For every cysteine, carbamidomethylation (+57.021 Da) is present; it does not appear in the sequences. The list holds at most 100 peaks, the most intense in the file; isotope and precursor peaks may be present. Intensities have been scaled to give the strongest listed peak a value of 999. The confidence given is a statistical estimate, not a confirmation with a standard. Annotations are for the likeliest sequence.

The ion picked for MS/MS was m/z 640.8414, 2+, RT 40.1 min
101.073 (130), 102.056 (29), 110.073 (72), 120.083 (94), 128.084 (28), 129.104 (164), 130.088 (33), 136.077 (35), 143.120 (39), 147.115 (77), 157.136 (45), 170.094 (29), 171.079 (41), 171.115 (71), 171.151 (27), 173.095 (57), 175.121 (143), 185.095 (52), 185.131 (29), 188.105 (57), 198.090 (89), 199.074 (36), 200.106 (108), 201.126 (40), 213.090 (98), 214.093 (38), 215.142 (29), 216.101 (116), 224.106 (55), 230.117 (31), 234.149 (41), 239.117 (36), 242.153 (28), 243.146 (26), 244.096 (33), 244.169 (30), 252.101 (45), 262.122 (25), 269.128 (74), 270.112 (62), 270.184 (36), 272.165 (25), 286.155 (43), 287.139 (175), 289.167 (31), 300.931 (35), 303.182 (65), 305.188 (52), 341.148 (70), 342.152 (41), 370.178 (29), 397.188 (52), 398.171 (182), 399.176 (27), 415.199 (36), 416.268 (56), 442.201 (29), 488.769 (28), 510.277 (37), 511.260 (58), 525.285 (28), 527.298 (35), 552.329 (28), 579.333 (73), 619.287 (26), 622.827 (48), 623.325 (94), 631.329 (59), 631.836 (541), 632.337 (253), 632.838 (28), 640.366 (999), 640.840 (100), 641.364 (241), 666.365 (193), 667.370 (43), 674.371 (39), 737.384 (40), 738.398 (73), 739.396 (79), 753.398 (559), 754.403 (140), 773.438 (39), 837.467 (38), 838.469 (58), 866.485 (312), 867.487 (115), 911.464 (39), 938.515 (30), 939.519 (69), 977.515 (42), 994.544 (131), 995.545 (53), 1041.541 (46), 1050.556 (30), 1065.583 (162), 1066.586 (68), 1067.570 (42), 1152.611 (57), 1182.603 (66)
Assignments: 101.073 a1, 136.077 Y immonium, 175.121 y1, 188.105 a2, 198.090 b2-H2O, 199.074 b2-NH3, 200.106 internal-AQ, 201.126 internal-LS, 216.101 b2, 242.153 internal-QL, 269.128 b3-H2O, 270.112 b3-NH3, 286.155 y2-NH3, 287.139 b3, 303.182 y2, 397.188 b4-H2O, 398.171 b4-NH3, 399.176 b4-NH3 iso1, 415.199 b4, 416.268 y3, 488.769 y8-H2O++, 510.277 b5-H2O, 511.260 b5-NH3, 579.333 y4, 631.836 prec-H2O++, 632.337 prec-H2O++ iso1, 632.838 prec-H2O++ iso2, 640.840 prec++, 666.365 y5, 667.370 y5 iso1, 753.398 y6, 754.403 y6 iso1, 866.485 y7, 867.487 y7 iso1, 977.515 y8-NH3, 994.544 y8, 995.545 y8 iso1, 1065.583 y9, 1066.586 y9 iso1, 1152.611 y10
Match: QSAQLSSYIQR (99%)
Calculated monoisotopic mass: 1279.6521 Da
Precursor error: +12.6 ppm
Matched intensity: 53%
Backbone bonds with an ion: 10 of 10
Measured neutral mass: 1279.668 Da
Residues whose order the peaks leave open: none

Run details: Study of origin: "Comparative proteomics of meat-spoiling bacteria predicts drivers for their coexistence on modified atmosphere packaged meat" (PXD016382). Sample conditions: material: bacterial cells; medium: meat simulation medium; time: exponential growth phase. Proteins were proteolysed with trypsin. Fragment spectra were generated by HCD and measured on Q Exactive HF-X.